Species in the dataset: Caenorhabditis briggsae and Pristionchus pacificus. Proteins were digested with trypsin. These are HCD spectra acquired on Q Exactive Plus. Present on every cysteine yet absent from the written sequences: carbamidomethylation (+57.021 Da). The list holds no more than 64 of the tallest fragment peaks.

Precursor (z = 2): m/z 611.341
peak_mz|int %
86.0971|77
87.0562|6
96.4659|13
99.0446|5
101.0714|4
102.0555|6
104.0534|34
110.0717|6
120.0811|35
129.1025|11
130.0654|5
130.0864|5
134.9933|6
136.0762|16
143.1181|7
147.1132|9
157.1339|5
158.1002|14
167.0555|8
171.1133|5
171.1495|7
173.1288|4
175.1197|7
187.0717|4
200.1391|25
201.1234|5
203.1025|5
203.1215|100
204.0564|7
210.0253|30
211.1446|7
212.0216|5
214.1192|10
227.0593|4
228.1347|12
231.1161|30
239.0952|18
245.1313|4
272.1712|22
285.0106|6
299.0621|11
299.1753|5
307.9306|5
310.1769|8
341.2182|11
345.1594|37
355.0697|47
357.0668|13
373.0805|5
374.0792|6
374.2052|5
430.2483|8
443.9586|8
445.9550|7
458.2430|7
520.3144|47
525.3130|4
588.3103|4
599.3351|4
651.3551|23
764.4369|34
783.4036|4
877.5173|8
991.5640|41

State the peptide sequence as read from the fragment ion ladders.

The 2+ precursor at m/z 611.341 corresponds to a neutral mass of 1220.667 Da.

With water plus a proton (19.018) as the starting point, the y ladder from the C-terminus reads:
y1 147.1132: +128.0954 = K
y2 310.1769: +163.0637 = Y
y4 520.3144: +210.1375 = a gap (could be L/I + P, in either order)
y5 651.3551: +131.0407 = M
y6 764.4369: +113.0818 = L/I
y7 877.5173: +113.0804 = L/I
y8 991.5640: +114.0467 = N
From the final y ion to the whole peptide (MH+): 230.11 = a gap (could be M + V, in either order)

In the b series, reading runs from the N-terminus and begins at a proton (1.007):
b2 231.1161: +230.1088 = a gap (could be E + T, or M + V, in either order)
b3 345.1594: +114.0433 = N
b4 458.2430: +113.0836 = L/I

Result: {230.1088}NLLM{210.1375}YK, incomplete where a mass is shown. I and L are not distinguished.

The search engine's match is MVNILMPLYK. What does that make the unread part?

MV weighs 230.109, for the gap of 230.1088.
PL weighs 210.137, for the gap of 210.1375.
Peptide mass: 1220.666 Da (calculated).

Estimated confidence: confident, 99%
Peak identities: immonium L/I at 86.0971; immonium N at 87.0562; immonium M at 104.0534; y1-H2O at 129.1025; y1-NH3 at 130.0864; immonium Y at 136.0762; y1 at 147.1132; internal NI-CO at 200.1391; a2 at 203.1215; internal PL at 211.1446; internal VN at 214.1192; internal NI at 228.1347; b2 at 231.1161; internal LM at 245.1313; y2 at 310.1769; internal NIL at 341.2182; b3 at 345.1594; y6-NH3++ at 374.2052; a4 at 430.2483; b4 at 458.2430; y4 at 520.3144; y5 at 651.3551; y6 at 764.4369; y7 at 877.5173; y8 at 991.5640